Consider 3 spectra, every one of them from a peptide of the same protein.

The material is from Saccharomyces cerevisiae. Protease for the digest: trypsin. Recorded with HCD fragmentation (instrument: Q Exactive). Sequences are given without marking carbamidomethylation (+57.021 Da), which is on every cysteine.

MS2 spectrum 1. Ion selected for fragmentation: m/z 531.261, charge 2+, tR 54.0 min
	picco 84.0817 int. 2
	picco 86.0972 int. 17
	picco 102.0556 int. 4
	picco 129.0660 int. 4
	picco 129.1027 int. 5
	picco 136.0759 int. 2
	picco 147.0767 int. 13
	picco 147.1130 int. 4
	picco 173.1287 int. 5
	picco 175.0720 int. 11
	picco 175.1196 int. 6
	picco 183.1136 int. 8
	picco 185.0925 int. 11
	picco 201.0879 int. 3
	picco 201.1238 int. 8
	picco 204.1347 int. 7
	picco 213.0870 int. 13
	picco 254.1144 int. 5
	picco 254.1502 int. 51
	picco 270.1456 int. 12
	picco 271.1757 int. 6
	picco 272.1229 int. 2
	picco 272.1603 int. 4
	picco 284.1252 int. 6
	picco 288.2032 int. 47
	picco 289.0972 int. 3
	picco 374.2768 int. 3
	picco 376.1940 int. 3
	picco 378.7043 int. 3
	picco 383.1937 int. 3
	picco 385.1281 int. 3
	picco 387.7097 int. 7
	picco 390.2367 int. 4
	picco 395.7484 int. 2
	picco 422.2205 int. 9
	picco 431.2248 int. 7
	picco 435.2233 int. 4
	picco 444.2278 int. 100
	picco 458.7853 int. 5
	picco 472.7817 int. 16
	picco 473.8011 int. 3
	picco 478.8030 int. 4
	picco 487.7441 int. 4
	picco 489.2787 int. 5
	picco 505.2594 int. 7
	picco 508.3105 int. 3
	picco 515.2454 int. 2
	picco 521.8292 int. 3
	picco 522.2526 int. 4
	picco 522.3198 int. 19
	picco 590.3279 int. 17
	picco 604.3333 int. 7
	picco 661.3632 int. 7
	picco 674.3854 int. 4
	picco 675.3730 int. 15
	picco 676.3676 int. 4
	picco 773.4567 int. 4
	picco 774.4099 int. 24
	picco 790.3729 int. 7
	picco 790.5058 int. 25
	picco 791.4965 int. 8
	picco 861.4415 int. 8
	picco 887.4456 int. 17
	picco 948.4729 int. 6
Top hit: SSPDAVDSVGK
Posterior probability: 0.99
Alternative assignments: nothing close
Marked peaks: imm(K-NH3) (84.0817); y1-H2O (129.1027); a2 (147.0767); y1 (147.1130); b2 (175.0720); y2 (204.1347); b3-H2O (254.1144); b3 (272.1229); internal-PDA (284.1252); internal-PDAV (383.1937); y4 (390.2367); y9-H2O^2 (435.2233); y9^2 (444.2278); y10^2 (487.7441); y5 (505.2594); precursor-H2O^2 (522.2526); y6 (604.3333); y7 (675.3730); y9 (887.4456)

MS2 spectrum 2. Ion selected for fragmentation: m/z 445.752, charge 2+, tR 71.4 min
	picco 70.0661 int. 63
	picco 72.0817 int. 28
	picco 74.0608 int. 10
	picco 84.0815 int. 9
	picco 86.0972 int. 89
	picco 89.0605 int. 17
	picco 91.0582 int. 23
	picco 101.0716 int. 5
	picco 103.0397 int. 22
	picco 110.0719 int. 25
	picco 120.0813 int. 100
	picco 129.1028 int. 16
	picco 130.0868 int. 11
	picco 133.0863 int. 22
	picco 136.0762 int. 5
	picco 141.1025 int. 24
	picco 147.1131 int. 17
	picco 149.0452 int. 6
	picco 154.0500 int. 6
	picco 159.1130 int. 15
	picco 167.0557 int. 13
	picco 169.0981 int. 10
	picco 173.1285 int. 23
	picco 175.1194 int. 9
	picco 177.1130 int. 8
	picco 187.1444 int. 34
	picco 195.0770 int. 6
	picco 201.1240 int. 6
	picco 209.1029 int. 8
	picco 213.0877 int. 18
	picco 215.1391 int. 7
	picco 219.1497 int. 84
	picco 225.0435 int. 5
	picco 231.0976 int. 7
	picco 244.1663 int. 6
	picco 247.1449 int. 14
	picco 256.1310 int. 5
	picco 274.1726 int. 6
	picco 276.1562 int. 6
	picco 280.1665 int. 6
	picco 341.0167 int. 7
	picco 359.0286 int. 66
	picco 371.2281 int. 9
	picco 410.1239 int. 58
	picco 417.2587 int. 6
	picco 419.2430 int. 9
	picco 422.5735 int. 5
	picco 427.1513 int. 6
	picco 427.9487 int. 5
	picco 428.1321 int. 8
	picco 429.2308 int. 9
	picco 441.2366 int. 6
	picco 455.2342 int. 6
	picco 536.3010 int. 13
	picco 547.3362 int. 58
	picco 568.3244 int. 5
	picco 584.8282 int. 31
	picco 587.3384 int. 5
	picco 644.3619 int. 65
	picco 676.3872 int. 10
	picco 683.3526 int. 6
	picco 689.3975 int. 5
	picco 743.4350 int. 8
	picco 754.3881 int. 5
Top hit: FVGPTLEK
Posterior probability: 0.99
Alternative assignments: nothing close
Marked peaks: imm(P) (70.0661); imm(V) (72.0817); imm(T) (74.0608); imm(K-NH3) (84.0815); imm(L/I) (86.0972); imm(F) (120.0813); y1-H2O (129.1028); y1-NH3 (130.0868); y1 (147.1131); internal-TL-CO (187.1444); internal-TL (215.1391); a2 (219.1497); b2 (247.1449); internal-GPT (256.1310); y2 (276.1562); y3-H2O (371.2281); internal-PTLE (441.2366); y5 (587.3384); y6 (644.3619); y7 (743.4350)

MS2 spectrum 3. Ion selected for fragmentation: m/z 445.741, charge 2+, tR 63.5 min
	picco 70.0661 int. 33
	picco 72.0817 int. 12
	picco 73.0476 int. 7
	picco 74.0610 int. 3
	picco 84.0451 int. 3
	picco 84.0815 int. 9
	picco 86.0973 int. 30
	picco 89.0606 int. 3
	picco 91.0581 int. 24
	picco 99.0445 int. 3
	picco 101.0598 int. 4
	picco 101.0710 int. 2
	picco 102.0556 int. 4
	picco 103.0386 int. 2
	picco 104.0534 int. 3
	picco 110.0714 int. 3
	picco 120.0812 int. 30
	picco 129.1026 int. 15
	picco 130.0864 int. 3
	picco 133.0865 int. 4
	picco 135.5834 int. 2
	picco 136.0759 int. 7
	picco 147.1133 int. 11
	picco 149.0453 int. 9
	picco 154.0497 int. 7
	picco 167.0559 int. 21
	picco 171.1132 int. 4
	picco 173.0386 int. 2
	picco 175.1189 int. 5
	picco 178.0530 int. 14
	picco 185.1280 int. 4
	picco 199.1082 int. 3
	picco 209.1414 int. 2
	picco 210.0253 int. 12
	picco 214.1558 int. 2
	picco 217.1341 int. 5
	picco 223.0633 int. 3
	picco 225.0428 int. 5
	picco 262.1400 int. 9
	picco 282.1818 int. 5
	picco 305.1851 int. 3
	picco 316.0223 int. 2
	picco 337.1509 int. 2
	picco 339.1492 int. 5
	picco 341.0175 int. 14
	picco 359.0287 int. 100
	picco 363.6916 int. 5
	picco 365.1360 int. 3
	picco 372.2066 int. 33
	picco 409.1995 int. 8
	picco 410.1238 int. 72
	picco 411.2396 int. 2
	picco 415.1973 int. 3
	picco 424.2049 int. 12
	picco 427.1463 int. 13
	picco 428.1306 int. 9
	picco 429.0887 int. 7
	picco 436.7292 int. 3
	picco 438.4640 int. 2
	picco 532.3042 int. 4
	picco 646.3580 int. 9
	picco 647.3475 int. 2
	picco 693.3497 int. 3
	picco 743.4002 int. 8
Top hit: FPNNISAK
Posterior probability: 0.98
Alternative assignments: nothing close
Marked peaks: imm(P) (70.0661); imm(K-NH3) (84.0815); imm(L/I) (86.0973); imm(F) (120.0812); y1-H2O (129.1026); y1-NH3 (130.0864); y1 (147.1133); a2 (217.1341); y3 (305.1851); y7-NH3^2 (363.6916); y7^2 (372.2066); precursor-H2O^2 (436.7292); y5 (532.3042); y6 (646.3580); y7 (743.4002)

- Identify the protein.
  Sterol O-acyltransferase 2 (ARE2, P53629).

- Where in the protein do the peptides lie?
  FVGPTLEK (147-154), SSPDAVDSVGK (175-185), FPNNISAK (400-407).

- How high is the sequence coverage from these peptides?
  Out of 642 residues, 27; that is 4%.